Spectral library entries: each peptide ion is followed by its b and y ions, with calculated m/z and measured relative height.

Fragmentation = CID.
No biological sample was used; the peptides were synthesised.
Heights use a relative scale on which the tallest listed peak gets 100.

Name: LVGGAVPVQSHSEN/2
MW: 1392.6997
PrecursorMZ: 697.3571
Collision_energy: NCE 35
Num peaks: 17
398.240 14 b5
449.207 2 y8²⁺
486.194 1 y4
497.308 31 b6
498.741 9 y9²⁺
566.809 2 b12²⁺
573.226 3 y5
591.281 17 y12²⁺
594.361 1 b7
631.330 13 b13²⁺
640.815 3 y13²⁺
821.488 2 b9
897.406 100 y8
996.474 11 y9
1067.512 2 y10
1124.533 2 y11
1181.555 8 y12

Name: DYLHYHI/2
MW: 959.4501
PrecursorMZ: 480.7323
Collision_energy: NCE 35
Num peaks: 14
269.161 22 y2
279.098 60 b2
285.145 13 y4²⁺
341.687 55 y5²⁺
346.656 2 b5²⁺
392.182 15 b3
415.185 100 b6²⁺
423.219 80 y6²⁺
432.224 52 y3
529.241 25 b4
569.283 91 y4
682.367 73 y5
692.304 7 b5
829.363 33 b6

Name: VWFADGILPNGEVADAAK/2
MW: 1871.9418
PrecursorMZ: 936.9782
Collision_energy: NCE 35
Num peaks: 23
286.155 1 b2
404.214 1 y4
433.223 2 b3
475.251 2 y5
504.261 2 b4
574.320 2 y6
619.287 5 b5
676.309 2 b6
760.384 2 y8
789.393 31 b7
794.404 7 y16²⁺
874.427 7 y9
902.477 46 b8
971.479 100 y10
1084.563 65 y11
1197.647 4 y12
1254.669 12 y13
1299.637 1 b12
1369.696 6 y14
1398.705 1 b13
1440.733 4 y15
1587.801 2 y16
1726.844 1 b17

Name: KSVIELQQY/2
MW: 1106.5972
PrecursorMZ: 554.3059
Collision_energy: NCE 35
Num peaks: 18
182.081 39 y1
214.647 1 b4²⁺
216.134 3 b2
279.168 4 b5²⁺
310.140 50 y2
315.203 9 b3
335.710 2 b6²⁺
399.740 24 b7²⁺
428.287 68 b4
438.198 23 y3
463.769 82 b8²⁺
557.329 4 b5
670.413 59 b6
680.325 38 y5
793.409 10 y6
798.472 96 b7
892.477 2 y7
926.531 100 b8

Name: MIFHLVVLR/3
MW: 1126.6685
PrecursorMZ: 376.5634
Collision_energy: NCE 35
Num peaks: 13
175.119 2 y1
245.132 11 b2
288.203 2 y2
300.216 1 y5²⁺
321.675 2 b5²⁺
368.745 9 y6²⁺
371.209 3 b6²⁺
387.271 8 y3
442.279 100 y7²⁺
486.340 5 y4
498.821 67 y8²⁺
529.259 2 b4
599.424 3 y5

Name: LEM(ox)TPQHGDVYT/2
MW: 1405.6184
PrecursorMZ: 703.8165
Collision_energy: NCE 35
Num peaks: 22
243.134 1 b2
283.129 16 y2
382.197 1 y3
390.169 2 b3
455.708 2 b8²⁺
491.217 4 b4
497.224 1 y4
513.221 2 b9²⁺
554.246 15 y5
562.756 14 b10²⁺
582.753 4 y10²⁺
588.270 9 b5
644.287 100 b11²⁺
691.305 6 y6
853.387 4 b7
910.409 4 b8
916.416 14 y8
1017.464 7 y9
1025.436 7 b9
1124.504 46 b10
1164.499 4 y10
1287.567 2 b11

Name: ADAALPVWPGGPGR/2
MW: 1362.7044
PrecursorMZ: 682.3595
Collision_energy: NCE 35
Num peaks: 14
258.108 3 b3
329.146 6 b4
442.230 34 b5
443.236 4 y5
461.748 5 y9²⁺
518.290 4 y10²⁺
540.289 17 y6
589.327 2 y12²⁺
638.351 5 b7
726.368 8 y7
824.430 13 b8
825.437 4 y8
922.489 100 y9
1035.526 4 b11

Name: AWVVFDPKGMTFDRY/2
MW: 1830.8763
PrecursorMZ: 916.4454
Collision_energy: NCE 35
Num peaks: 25
258.124 2 b2
338.182 4 y2
357.192 12 b3
456.261 6 b4
557.771 13 y9²⁺
600.278 1 y4
603.329 3 b5
688.819 3 y11²⁺
690.344 2 b12²⁺
701.325 4 y5
718.356 10 b6
738.353 12 y12²⁺
787.887 16 y13²⁺
825.909 3 b14²⁺
832.366 2 y6
880.927 2 y14²⁺
889.387 10 y7
1017.482 2 y8
1114.535 100 y9
1131.566 1 b10
1229.562 12 y10
1376.630 12 y11
1475.699 6 y12
1494.709 3 b13
1574.767 2 y13

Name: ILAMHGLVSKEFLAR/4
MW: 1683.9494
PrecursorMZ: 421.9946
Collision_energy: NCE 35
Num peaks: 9
227.175 11 b2
463.255 3 y12³⁺
506.309 3 y4
524.629 100 y14³⁺
531.819 2 y9²⁺
560.330 5 y10²⁺
628.859 3 y11²⁺
635.351 2 y5
694.379 2 y12²⁺